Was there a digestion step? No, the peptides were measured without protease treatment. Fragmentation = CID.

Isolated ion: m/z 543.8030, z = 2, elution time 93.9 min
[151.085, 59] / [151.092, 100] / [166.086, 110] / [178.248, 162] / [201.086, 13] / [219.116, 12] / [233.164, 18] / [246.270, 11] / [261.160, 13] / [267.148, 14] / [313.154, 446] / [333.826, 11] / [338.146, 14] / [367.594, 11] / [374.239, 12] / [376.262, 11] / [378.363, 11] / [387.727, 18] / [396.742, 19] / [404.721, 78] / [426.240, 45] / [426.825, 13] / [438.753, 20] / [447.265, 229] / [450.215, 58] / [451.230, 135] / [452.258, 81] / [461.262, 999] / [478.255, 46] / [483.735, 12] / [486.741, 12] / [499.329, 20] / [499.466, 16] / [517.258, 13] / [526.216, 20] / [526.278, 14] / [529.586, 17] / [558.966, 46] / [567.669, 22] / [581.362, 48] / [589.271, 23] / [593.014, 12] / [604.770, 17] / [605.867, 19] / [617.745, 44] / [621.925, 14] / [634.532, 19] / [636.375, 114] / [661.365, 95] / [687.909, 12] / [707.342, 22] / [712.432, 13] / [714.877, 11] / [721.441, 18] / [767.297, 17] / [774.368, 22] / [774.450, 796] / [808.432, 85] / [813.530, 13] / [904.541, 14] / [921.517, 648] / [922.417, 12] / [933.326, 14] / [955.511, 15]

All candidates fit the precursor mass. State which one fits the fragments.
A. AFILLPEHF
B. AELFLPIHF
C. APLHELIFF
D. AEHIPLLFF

AEHIPLLFF, candidate D. Match counts for b and y ions: 4 for A, 4 for B, 8 for C and 12 for D.

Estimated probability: 99%
Ions assigned: y1 at 166.086; b2 at 201.086; int(LF-CO) at 233.164; int(LF) at 261.160; y2 at 313.154; b3 at 338.146; b7²⁺ at 387.727; y3 at 426.240; b4 at 451.230; b8-H2O²⁺ at 452.258; b8²⁺ at 461.262; y5 at 636.375; b6 at 661.365; b7 at 774.450; b8 at 921.517